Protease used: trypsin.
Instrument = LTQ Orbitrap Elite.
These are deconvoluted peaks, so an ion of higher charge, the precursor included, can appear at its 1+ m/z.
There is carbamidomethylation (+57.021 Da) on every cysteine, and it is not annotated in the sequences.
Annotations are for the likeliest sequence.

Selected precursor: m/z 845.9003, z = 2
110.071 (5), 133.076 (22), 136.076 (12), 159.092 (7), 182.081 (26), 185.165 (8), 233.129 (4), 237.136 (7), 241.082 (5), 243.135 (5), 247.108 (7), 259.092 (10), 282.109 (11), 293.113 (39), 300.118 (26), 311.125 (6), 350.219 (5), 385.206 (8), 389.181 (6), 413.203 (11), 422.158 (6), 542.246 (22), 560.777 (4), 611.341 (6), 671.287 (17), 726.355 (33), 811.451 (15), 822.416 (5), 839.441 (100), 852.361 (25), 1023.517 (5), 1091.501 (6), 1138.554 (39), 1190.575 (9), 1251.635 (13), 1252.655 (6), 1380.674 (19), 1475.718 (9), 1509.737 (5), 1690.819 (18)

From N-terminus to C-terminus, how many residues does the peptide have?
Residues: 14.

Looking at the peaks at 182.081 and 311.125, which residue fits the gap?
A residue mass of 129.043, that of glutamate (E), matches the observed gap of 129.044.

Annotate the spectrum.
immonium H at 110.07; immonium Y at 136.08; y1 at 182.08; b2 at 237.14; int. EE-H2O at 241.08; int. IE at 243.14; int. EE at 259.09; int. PSD-H2O at 282.11; y2-H2O at 293.11; int. PSD at 300.12; y2 at 311.13; b3 at 350.22; int. DLPS at 413.20; y3-H2O at 422.16; int. PSDIE at 542.25; b10-H2O(2+) at 560.78; int. PSDIEE at 671.29; b6 at 726.36; a7 at 811.45; b7-NH3 at 822.42; b7 at 839.44; y7 at 852.36; b9 at 1023.52; b10 at 1138.55; b11 at 1251.64; b12 at 1380.67; b13 at 1509.74

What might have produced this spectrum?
{"HVINFDLPSDIEEY": "very strong, 99%"}